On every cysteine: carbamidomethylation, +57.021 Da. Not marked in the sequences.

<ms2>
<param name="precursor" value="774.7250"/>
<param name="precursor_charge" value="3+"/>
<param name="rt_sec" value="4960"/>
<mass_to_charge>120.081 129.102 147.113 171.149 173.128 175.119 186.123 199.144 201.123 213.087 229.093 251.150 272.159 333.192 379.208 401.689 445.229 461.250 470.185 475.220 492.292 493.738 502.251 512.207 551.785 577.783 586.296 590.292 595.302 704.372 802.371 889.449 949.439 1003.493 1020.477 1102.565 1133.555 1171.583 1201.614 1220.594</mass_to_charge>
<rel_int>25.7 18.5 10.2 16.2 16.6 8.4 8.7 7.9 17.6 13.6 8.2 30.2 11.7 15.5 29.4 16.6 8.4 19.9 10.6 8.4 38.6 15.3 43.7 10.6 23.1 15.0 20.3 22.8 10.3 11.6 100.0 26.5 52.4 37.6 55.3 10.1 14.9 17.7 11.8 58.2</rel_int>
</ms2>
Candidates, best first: {"LHQLPDANNVSIAFPDEGAWK": "99%"}
Molecular formula: C105H156N28O32 | Mass error: +3.9 ppm | Intensity explained: 92% | Bonds covered: 15 of 20 | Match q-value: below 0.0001
Fragment assignments: imm. F at 120.08, y1-H2O at 129.10, y1 at 147.11, int(SI-CO) at 173.13, int(SI) at 201.12, int(PD) at 213.09, int(NN) at 229.09, b2 at 251.15, int(SIA) at 272.16, y2 at 333.19, b3 at 379.21, y7^2 at 401.69, b8^2 at 445.23, y4 at 461.25, int(PDEGA) at 470.19, y8^2 at 475.22, b4 at 492.29, b9-NH3^2 at 493.74, b9^2 at 502.25, int(PDANN) at 512.21, b10^2 at 551.79, b11-H2O^2 at 586.30, y5 at 590.29, b11^2 at 595.30, b6 at 704.37, y7 at 802.37, b8 at 889.45, y8 at 949.44, b9 at 1003.49, y9 at 1020.48, b10 at 1102.57, y10 at 1133.56, b11-H2O at 1171.58, y11 at 1220.59

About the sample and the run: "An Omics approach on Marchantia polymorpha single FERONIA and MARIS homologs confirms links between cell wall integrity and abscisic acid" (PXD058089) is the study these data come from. In terms of species, the sample is from Marchantia polymorpha. Sample details: run type: fraction series; material: thallus with rhizoids; pooled conditions: Tak-1, Tak-2, Mpfer-1, Mpmri-1; extract: strong cation exchange fractionation; fraction: SCX fraction 8. Enzyme: trypsin. Spectra were acquired by HCD fragmentation; the instrument was Q Exactive Plus.